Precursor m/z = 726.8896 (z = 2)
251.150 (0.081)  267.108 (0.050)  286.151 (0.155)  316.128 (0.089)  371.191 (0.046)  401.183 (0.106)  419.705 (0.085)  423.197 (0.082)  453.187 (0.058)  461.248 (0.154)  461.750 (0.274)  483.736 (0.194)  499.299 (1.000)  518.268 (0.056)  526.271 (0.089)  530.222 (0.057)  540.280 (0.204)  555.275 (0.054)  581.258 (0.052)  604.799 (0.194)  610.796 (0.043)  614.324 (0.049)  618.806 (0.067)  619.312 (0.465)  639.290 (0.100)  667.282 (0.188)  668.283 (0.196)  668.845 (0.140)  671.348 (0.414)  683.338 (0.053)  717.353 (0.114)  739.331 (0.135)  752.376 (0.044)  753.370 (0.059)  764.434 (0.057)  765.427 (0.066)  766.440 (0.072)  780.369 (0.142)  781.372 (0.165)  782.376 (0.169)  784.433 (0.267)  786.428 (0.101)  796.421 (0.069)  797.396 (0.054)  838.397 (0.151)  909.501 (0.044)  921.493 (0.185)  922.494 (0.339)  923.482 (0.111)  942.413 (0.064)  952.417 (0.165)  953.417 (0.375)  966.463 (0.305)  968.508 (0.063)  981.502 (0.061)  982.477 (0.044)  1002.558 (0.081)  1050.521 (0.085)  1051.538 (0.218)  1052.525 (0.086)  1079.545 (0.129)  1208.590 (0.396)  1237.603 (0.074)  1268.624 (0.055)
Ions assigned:
b(2) 286.151
b(7) 739.331
b(8) 838.397
b(8)^2+ 419.705
b(9) 966.463
b(9)^2+ 483.736
b(10) 1079.545
b(10)^2+ 540.280
b(11) 1208.590
b(11)^2+ 604.799
b(4)-NH3 423.197
int(QIE) 371.191
Proposed sequence: REPGPSDVQIEIL, probability 99%
Modified residues: none
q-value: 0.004
Protein: Oxidoreductase, zinc-binding dehydrogenase family (MXAN_7323, Q1CVY7)
Observed mass: 1451.765 Da
Peptide ends: one end was not made by the enzyme

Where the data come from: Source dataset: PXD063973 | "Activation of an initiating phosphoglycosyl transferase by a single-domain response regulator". The analysed material came from Myxococcus xanthus DK 1622. Sample details: strain: DK1622 background; material: cells. The proteins were cleaved with trypsin. Setup: Orbitrap Exploris 480, HCD.